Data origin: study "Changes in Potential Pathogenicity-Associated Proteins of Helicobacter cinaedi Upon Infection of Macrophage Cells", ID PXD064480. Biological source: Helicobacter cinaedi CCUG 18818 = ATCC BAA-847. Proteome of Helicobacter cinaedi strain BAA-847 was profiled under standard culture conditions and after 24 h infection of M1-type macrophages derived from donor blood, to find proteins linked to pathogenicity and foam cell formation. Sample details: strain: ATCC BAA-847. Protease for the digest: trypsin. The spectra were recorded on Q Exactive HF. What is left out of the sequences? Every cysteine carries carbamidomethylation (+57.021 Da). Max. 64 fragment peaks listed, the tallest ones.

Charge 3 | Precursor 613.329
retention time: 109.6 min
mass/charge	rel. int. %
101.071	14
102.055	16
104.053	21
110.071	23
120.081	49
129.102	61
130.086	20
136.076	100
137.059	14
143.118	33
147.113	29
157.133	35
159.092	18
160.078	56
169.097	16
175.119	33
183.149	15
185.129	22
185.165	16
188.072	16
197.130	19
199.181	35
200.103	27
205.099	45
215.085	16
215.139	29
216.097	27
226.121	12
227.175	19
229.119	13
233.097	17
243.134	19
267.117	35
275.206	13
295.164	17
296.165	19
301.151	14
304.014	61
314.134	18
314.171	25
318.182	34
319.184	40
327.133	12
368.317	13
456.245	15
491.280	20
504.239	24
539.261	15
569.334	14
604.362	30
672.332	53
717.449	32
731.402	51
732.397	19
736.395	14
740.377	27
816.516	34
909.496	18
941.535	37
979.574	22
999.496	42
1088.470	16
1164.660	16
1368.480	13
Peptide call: MTAQLENAYVLLTDKK, 99%
PTMs: none
Chemical formula: C81H136N20O26S
Theoretical neutral mass: 1836.9655 Da
Intensity explained: 31%
Bonds covered: 9 of 15
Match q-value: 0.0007
Protein: Chaperonin GroEL (groEL, A0AAI8QI73)
Residues: 210-225
Species: Helicobacter cinaedi
Measured neutral mass: 1836.965 Da
Residues whose order the peaks leave open: M1-T2, A3-E6, N7-A8, T13-D14
Fragment annotation: imm Q at 101.07, imm E at 102.06, imm M at 104.05, y1-H2O at 129.10, y1-NH3 at 130.09, imm Y at 136.08, y1 at 147.11, a2 at 205.10, b2-H2O at 215.09, b2 at 233.10, y2 at 275.21, int TAQ at 301.15, y4 at 491.28, y5 at 604.36, y6 at 717.45, y7 at 816.52, y8 at 979.57, y10 at 1164.66